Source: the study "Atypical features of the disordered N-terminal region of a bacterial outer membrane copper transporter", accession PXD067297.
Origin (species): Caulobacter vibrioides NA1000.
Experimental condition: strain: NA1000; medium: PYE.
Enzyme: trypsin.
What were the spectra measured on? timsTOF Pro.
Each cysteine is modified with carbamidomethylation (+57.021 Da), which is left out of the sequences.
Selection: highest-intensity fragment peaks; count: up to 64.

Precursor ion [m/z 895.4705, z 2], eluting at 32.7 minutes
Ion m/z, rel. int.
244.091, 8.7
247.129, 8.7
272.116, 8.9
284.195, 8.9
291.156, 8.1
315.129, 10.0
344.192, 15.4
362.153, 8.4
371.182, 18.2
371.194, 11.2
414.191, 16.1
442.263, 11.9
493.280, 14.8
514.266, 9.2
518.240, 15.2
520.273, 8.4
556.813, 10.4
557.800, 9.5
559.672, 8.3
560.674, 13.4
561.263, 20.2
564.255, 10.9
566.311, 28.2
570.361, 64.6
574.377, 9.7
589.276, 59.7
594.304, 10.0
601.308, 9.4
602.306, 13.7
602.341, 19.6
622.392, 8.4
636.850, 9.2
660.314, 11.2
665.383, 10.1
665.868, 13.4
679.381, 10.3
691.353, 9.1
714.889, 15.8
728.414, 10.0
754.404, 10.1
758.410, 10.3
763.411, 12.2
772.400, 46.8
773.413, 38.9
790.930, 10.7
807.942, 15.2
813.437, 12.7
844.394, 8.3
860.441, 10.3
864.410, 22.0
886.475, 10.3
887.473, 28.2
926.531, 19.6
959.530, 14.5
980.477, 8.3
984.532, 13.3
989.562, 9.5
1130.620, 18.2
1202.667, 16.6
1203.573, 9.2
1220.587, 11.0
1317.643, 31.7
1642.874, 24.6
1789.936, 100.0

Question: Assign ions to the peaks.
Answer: 247.129 = y(2), 344.192 = internal-TNK, 362.153 = y(3), 371.194 = internal-GVDV, 442.263 = b(4), 518.240 = y(5), 556.813 = b(11)-H2O++, 561.263 = internal-PSTAGF, 570.361 = b(5), 589.276 = y(6), 636.850 = b(13)++, 660.314 = y(7), 714.889 = b(15)++, 763.411 = b(16)-H2O++, 772.400 = b(16)++, 813.437 = b(17)-NH3++, 864.410 = y(9), 886.475 = precursor-H2O++, 926.531 = b(9), 1130.620 = b(11), 1220.587 = y(13), 1642.874 = b(17), 1789.936 = precursor

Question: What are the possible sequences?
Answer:
1. IITNKPSTAGFAAGVDVE, 99%

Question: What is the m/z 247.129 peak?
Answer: Ion: y(2). m/z: 247.129. Corresponds to the last 2 residues (VE), charge 1+.